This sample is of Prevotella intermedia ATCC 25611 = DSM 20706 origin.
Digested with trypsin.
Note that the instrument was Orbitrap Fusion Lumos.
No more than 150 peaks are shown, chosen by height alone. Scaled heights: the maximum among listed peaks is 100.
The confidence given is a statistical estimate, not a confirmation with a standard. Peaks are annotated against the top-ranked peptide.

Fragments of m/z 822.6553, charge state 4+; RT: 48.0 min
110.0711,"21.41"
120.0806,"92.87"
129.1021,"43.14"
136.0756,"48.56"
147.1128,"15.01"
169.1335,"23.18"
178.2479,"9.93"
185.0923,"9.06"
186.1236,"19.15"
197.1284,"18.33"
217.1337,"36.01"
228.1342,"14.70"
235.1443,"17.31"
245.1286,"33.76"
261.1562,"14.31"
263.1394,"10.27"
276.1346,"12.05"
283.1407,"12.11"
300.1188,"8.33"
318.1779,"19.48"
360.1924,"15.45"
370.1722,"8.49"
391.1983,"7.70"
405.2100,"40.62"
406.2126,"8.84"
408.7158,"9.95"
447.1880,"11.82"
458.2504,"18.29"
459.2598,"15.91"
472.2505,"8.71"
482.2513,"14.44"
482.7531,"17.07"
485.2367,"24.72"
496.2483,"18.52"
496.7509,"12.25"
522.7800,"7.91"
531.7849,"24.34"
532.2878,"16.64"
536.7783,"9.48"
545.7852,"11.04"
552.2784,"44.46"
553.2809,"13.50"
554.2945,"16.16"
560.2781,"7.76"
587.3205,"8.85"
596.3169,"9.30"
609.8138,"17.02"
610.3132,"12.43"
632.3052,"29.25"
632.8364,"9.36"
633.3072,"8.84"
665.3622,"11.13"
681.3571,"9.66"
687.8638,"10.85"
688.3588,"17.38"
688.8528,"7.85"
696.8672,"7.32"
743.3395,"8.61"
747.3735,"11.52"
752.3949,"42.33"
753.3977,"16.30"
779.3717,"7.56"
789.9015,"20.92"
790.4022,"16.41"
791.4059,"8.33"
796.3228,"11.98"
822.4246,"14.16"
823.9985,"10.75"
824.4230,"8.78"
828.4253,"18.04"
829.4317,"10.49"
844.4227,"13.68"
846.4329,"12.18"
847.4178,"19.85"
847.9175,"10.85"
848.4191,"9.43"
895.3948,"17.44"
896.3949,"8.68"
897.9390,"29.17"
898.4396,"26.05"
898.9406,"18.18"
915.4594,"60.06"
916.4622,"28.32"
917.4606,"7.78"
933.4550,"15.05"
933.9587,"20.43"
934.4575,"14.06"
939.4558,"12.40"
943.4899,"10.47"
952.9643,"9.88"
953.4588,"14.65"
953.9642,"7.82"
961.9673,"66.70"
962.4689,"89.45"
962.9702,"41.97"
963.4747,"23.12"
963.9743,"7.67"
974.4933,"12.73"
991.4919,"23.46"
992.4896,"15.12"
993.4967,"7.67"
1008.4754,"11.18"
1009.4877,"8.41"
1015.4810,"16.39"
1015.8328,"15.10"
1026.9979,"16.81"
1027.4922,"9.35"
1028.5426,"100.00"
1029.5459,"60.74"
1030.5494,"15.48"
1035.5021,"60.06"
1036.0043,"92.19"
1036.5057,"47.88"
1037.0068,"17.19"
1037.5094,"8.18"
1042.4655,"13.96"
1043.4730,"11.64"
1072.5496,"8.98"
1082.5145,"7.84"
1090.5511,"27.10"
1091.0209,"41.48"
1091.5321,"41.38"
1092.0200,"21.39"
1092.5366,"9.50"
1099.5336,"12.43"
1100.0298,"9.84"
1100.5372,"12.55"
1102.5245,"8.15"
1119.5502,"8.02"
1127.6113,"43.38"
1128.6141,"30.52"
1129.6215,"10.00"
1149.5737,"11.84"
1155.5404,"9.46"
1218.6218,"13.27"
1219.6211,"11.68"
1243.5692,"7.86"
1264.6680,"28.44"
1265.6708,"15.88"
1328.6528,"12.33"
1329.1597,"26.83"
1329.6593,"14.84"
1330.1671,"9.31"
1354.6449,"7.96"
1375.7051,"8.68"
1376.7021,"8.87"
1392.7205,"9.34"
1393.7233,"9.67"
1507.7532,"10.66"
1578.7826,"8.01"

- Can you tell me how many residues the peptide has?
  The peptide has 30 residues.

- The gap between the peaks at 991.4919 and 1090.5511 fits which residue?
  For a gap of 99.0592, the match is valine (V), with residue mass 99.0684.

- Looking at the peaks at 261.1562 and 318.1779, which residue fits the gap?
  Here the gap is 57.0217, a match for glycine (G) with its residue mass of 57.0215.

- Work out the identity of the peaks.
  [(147.1128, "y1 +K"), (261.1562, "y2 +N"), (318.1779, "y3 +G"), (405.2100, "y4 +S"), (552.2784, "y5 +F"), (665.3622, "y6 +I"), (752.3949, "y7 +S"), (915.4594, "y8 +Y"), (1028.5426, "y9 +L"), (1127.6113, "y10 +V"), (1264.6680, "y11 +H"), (632.8364, "y11++"), (1392.7205, "y12 +Q"), (696.8672, "y12++"), (1507.7532, "y13 +D"), (1578.7826, "y14 +A"), (789.9015, "y14++"), (847.4178, "y15++ +D"), (897.9390, "y16++ +T"), (933.4550, "y17++ +A"), (961.9673, "y18++ +G"), (1035.5021, "y19++ +F"), (1099.5336, "y20++ +Q"), (1328.6528, "y24++"), (245.1286, "b2 +FP"), (447.1880, "b4 +SD"), (632.3052, "b6 +GK"), (828.4253, "b8 +PV"), (991.4919, "b9 +Y"), (496.2483, "b9++"), (1090.5511, "b10 +V"), (545.7852, "b10++"), (1218.6218, "b11 +Q"), (609.8138, "b11++"), (747.3735, "b14++ +FGA"), (129.1021, "y1-H2O"), (1375.7051, "y12-NH3"), (687.8638, "y12-H2O++"), (688.3588, "y12-NH3++"), (952.9643, "y18-H2O++"), (953.4588, "y18-NH3++"), (1026.9979, "y19-NH3++"), (1091.0209, "y20-NH3++"), (1072.5496, "b10-H2O"), (536.7783, "b10-H2O++"), (217.1337, "a2"), (169.1335, "internal-PV-CO"), (185.0923, "internal-PS"), (186.1236, "internal-GK"), (197.1284, "internal-PV"), (228.1342, "internal-VQ"), (235.1443, "internal-VY-CO"), (263.1394, "internal-VY"), (276.1346, "internal-QF"), (300.1188, "internal-PSD"), (360.1924, "internal-PVY"), (391.1983, "internal-YVQ"), (459.2598, "internal-PVYV"), (485.2367, "internal-PSDGK"), (587.3205, "internal-PVYVQ"), (110.0711, "imm H"), (120.0806, "imm F"), (136.0756, "imm Y"), (406.2126, "y4 iso1"), (496.7509, "b9++ iso1"), (553.2809, "y5 iso1"), (610.3132, "b11++ iso1"), (633.3072, "b6 iso1"), (753.3977, "y7 iso1"), (790.4022, "y14++ iso1"), (829.4317, "b8 iso1"), (847.9175, "y15++ iso1"), (848.4191, "y15++ iso2"), (898.4396, "y16++ iso1"), (898.9406, "y16++ iso2"), (916.4622, "y8 iso1"), (917.4606, "y8 iso2"), (933.9587, "y17++ iso1"), (934.4575, "y17++ iso2"), (953.9642, "y18-NH3++ iso1"), (962.4689, "y18++ iso1"), (962.9702, "y18++ iso2"), (963.4747, "y18++ iso3"), (992.4896, "b9 iso1"), (993.4967, "b9 iso2"), (1027.4922, "y19-NH3++ iso1"), (1029.5459, "y9 iso1"), (1030.5494, "y9 iso2"), (1036.0043, "y19++ iso1"), (1036.5057, "y19++ iso2"), (1037.0068, "y19++ iso3"), (1091.5321, "y20-NH3++ iso1"), (1100.0298, "y20++ iso1"), (1100.5372, "y20++ iso2"), (1128.6141, "y10 iso1"), (1129.6215, "y10 iso2"), (1219.6211, "b11 iso1"), (1265.6708, "y11 iso1"), (1329.1597, "y24++ iso1"), (1329.6593, "y24++ iso2"), (1330.1671, "y24++ iso3"), (1376.7021, "y12-NH3 iso1"), (1393.7233, "y12 iso1")]

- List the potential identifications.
  FPSDGKPVYVQFGATDADQHVLYSIFSGNK
Posterior probability: 99%

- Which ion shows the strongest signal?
  The ion y9 gives the peak at m/z 1028.5426; it corresponds to the last 9 residues (LYSIFSGNK), charge 1+.

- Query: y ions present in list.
  y1, y2, y3, y4, y5, y6, y7, y8, y9, y10, y11, y12, y13, y14, y15, y16, y17, y18, y19, y20 and y24.